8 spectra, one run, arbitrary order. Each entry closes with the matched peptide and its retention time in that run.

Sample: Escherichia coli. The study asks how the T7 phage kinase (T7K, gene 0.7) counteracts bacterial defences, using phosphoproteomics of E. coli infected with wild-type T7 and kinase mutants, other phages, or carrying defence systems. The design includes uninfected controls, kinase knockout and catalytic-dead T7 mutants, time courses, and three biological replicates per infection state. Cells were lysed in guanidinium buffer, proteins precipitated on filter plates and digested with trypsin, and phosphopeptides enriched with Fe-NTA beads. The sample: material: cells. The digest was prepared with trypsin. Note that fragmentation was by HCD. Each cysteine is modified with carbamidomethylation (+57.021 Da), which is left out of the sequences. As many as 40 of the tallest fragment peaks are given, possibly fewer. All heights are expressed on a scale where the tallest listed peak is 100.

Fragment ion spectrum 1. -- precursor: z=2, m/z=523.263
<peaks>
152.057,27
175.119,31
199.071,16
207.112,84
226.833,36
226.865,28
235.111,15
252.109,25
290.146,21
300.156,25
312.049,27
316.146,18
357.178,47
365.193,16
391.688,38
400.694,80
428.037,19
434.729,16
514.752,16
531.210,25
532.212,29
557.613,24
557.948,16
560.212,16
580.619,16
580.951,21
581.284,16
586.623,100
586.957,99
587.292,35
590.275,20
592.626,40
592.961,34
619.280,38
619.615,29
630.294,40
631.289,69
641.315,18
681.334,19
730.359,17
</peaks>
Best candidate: HNLPHNSLN (good, 95%)
Identified fragments: 681.33 y6, 252.11 b2, 365.19 b3, 300.16 b5^2, 357.18 b6^2, 400.69 b7^2, 391.69 b7-H2O^2, 514.75 precursor-NH3^2
RT (min): 20.7

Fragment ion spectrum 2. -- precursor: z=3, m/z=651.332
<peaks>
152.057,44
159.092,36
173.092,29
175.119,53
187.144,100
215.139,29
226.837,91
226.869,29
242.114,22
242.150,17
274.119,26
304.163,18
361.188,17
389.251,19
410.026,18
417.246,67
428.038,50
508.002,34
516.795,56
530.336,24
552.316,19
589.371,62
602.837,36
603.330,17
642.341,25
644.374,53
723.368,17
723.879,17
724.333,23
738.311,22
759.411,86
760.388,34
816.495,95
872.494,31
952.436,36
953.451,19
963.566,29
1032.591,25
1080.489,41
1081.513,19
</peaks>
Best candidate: TLNEHELDQLDNIIER (firm, 99%)
Identified fragments: 175.12 y1, 304.16 y2, 417.25 y3, 530.34 y4, 644.37 y5, 759.41 y6, 872.49 y7, 215.14 b2, 724.33 b6, 952.44 b8, 1080.49 b9, 187.14 a2
RT (min): 93.8

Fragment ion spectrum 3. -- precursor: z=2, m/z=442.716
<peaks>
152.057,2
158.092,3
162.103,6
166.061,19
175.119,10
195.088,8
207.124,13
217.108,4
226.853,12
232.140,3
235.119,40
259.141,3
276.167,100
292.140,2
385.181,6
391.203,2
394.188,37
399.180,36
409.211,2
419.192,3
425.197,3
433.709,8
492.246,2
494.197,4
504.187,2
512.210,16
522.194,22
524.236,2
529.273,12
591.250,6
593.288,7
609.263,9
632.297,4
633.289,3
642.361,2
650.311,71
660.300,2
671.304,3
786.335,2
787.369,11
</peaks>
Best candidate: PHGTTDTR (firm, 99%)
Identified fragments: 175.12 y1, 276.17 y2, 492.25 y4, 593.29 y5, 650.31 y6, 787.37 y7, 394.19 y7^2, 235.12 b2, 292.14 b3, 609.26 b6, 158.09 y1-NH3, 259.14 y2-NH3, 632.30 y6-H2O, 633.29 y6-NH3, 385.18 y7-H2O^2, 217.11 b2-H2O, 591.25 b6-H2O, 207.12 a2, 433.71 precursor-H2O^2, 195.09 internal HG
RT (min): 38.8

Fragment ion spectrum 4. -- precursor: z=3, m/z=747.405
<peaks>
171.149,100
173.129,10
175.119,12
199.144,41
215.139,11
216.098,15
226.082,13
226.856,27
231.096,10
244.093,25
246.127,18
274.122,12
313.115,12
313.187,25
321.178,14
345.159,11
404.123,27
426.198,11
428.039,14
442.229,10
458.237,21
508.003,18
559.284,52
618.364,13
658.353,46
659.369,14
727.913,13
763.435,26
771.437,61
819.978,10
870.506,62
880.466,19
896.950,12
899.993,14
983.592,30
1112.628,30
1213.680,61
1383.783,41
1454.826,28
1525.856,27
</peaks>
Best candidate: VVNECIAAGITEIVLVTHSSK (firm, 99%)
Identified fragments: 321.18 y3, 458.24 y4, 559.28 y5, 658.35 y6, 771.44 y7, 870.51 y8, 983.59 y9, 1112.63 y10, 1213.68 y11, 1383.78 y13, 1454.83 y14, 727.91 y14^2, 1525.86 y15, 763.44 y15^2, 819.98 y16^2, 899.99 y17^2, 199.14 b2, 313.19 b3, 442.23 b4, 171.15 a2, 215.14 internal IT, 216.10 internal NE-CO, 226.08 internal NE-H2O, 231.10 internal TE, 244.09 internal NE, 246.13 internal CI-CO, 274.12 internal CI, 345.16 internal CIA, 404.12 internal NEC
RT (min): 112.4

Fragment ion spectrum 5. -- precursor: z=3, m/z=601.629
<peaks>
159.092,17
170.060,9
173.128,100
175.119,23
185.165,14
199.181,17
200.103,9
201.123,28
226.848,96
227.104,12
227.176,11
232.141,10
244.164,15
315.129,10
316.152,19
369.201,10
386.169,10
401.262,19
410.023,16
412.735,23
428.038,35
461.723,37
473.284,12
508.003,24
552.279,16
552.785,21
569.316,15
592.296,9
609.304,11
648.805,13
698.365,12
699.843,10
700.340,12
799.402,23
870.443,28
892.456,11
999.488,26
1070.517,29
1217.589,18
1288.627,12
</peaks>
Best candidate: SLDAQAFAEATESLHGR (firm, 99%)
Identified fragments: 175.12 y1, 232.14 y2, 369.20 y3, 569.32 y5, 698.37 y6, 799.40 y7, 870.44 y8, 999.49 y9, 1070.52 y10, 1217.59 y11, 609.30 y11^2, 1288.63 y12, 201.12 b2, 316.15 b3, 699.84 y13-H2O^2, 700.34 y13-NH3^2, 173.13 a2, 200.10 internal AQ, 315.13 internal DAQ, 386.17 internal DAQA
RT (min): 86.8

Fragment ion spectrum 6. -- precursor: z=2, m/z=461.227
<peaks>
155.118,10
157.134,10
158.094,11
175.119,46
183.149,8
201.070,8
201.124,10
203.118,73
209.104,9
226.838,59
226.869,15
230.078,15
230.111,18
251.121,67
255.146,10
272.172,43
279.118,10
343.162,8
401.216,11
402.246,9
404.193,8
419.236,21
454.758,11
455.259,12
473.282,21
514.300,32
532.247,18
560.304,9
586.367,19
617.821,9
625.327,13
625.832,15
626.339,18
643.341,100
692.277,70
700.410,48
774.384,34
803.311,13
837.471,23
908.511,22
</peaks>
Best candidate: FMEIEPR (firm, 99%)
Identified fragments: 175.12 y1, 272.17 y2, 401.22 y3, 514.30 y4, 643.34 y5, 774.38 y6, 279.12 b2, 158.09 y1-NH3, 255.15 y2-NH3, 625.33 y5-H2O, 251.12 a2
RT (min): 55.9

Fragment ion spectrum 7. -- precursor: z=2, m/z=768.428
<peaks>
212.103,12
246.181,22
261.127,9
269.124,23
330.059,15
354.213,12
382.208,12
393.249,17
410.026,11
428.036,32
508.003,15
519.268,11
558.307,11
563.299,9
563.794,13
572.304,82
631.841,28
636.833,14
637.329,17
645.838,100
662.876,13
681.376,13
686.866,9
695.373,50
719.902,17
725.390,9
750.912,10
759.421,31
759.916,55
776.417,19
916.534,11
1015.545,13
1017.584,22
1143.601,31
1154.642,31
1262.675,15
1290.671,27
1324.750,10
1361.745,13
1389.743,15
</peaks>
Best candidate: PNGLHTRPAAQFVK (firm, 99%)
Identified fragments: 246.18 y2, 393.25 y3, 916.53 y8, 1017.58 y9, 1154.64 y10, 1324.75 y12, 662.88 y12^2, 719.90 y13^2, 212.10 b2, 269.12 b3, 382.21 b4, 519.27 b5, 776.42 b7, 1015.55 b10, 1143.60 b11, 572.30 b11^2, 1290.67 b12, 645.84 b12^2, 1389.74 b13, 695.37 b13^2, 563.30 b11-H2O^2, 563.79 b11-NH3^2, 636.83 b12-H2O^2, 637.33 b12-NH3^2, 686.87 b13-NH3^2, 354.21 a4, 1262.68 a12, 1361.75 a13, 759.42 precursor-H2O^2, 759.92 precursor-NH3^2
RT (min): 78.9

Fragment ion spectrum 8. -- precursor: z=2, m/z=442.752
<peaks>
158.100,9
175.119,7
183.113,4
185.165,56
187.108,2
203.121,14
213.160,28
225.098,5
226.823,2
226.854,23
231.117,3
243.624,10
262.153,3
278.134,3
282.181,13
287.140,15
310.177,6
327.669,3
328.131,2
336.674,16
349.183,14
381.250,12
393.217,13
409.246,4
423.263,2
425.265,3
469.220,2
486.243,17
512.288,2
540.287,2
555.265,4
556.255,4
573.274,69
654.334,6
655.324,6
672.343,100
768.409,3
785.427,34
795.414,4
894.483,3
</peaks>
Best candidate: VIVSHSSR (firm, 99%)
Identified fragments: 175.12 y1, 262.15 y2, 349.18 y3, 486.24 y4, 243.62 y4^2, 573.27 y5, 287.14 y5^2, 672.34 y6, 336.67 y6^2, 785.43 y7, 393.22 y7^2, 213.16 b2, 469.22 y4-NH3, 555.27 y5-H2O, 278.13 y5-H2O^2, 654.33 y6-H2O, 327.67 y6-H2O^2, 381.25 b4-H2O, 185.17 a2, 187.11 internal VS, 225.10 internal SH
RT (min): 63.9